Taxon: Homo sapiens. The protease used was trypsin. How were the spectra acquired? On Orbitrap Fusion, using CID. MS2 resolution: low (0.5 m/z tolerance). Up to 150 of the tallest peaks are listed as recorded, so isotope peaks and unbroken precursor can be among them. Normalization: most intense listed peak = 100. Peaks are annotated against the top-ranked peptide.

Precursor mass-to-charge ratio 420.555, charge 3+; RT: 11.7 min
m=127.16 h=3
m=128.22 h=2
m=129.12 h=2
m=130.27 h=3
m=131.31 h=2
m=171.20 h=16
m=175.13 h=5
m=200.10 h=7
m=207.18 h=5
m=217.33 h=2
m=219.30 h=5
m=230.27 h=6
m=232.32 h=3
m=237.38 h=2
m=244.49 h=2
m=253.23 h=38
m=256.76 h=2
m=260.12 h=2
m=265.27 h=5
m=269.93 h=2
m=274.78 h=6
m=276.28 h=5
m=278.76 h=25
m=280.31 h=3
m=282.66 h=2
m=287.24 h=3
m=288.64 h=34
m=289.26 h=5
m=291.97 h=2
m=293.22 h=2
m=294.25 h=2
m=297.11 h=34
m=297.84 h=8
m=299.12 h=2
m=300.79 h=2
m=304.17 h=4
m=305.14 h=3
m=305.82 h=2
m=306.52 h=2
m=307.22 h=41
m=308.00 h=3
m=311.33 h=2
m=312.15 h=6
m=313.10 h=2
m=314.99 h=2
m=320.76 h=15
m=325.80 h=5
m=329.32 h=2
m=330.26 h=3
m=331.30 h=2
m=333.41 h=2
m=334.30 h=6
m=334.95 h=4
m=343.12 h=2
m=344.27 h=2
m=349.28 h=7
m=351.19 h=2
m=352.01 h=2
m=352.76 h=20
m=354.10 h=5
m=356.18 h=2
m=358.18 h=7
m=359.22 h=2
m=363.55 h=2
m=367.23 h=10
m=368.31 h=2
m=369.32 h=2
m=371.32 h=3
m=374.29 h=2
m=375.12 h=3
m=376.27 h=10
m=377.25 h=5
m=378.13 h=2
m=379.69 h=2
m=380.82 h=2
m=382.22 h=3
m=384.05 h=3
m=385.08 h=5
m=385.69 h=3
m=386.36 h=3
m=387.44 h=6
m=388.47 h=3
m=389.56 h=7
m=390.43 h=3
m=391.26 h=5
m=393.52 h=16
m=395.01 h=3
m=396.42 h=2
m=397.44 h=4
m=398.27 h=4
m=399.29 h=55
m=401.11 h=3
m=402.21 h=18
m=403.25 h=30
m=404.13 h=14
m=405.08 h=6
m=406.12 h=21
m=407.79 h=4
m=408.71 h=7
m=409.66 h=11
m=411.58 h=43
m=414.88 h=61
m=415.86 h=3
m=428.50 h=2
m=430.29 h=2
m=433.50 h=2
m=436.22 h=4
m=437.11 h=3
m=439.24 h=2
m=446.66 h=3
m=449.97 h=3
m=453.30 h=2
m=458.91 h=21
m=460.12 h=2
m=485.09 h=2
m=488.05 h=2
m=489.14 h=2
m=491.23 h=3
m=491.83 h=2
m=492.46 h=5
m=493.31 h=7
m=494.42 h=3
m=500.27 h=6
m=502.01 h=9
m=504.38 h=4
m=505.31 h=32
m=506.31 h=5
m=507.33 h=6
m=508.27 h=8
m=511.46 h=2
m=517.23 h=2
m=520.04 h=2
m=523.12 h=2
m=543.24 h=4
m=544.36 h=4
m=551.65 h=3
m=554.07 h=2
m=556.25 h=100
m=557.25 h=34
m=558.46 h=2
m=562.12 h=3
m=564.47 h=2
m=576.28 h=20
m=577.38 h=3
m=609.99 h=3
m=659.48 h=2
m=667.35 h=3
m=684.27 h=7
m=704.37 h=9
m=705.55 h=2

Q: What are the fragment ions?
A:
ion	m/z
y1 +R	175.13
y2 +H	312.15
y4 +PF	556.25
y4++	278.76
b1 +(tmt)-Q	358.18
b2 +M(ox)	505.31
b3 +A	576.28
b4 +Q	704.37
b4++	352.76
p-H2O+++	414.88
b1 iso1	359.22
b2 iso1	506.31
y4 iso1	557.25
b3 iso1	577.38
b4 iso1	705.55

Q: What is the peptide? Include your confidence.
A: (tmt)-QM(ox)AQPFHR
Confidence: very strong
Other candidates: none close